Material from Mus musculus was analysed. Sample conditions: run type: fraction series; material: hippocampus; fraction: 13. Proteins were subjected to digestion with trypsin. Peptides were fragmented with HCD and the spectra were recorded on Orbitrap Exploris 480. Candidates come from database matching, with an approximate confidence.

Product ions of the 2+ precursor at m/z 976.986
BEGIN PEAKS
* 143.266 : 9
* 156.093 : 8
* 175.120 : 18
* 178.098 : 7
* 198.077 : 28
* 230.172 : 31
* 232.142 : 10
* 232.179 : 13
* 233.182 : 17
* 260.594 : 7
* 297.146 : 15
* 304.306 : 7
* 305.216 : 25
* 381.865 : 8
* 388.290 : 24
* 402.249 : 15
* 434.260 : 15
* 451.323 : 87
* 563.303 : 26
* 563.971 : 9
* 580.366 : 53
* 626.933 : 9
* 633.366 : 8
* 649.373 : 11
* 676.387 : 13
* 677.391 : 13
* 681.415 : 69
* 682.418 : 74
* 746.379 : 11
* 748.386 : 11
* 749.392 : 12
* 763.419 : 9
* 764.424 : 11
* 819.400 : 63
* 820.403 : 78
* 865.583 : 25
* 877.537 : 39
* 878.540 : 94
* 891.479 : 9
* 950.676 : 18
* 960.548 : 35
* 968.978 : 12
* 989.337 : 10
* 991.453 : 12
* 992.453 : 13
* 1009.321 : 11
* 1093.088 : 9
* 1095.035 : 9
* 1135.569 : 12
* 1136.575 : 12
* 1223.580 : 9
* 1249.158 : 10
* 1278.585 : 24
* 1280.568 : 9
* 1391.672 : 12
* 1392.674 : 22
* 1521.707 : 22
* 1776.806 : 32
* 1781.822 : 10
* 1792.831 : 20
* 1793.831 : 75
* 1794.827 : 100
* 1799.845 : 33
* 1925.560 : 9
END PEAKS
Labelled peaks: 819.400 is y8, 563.303 is b2, 305.216 is cleaved tag, 175.120 is y1, 402.249 is y4, 434.260 is b1, 676.387 is b3, 992.453 is y10 isotope, 991.453 is y10, 232.142 is y2, 891.479 is b5, 763.419 is b4
Likeliest peptide: [+304.2071]-EELSQAGDSSNEAVGR
Probability correct: 90%
Modifications: a TMTpro tag on the N-terminus | Monoisotopic mass: 1951.9408 Da | Cleavages seen: 10 of 15 | Protein's organism: Mus musculus | Neutral mass: 1951.957 Da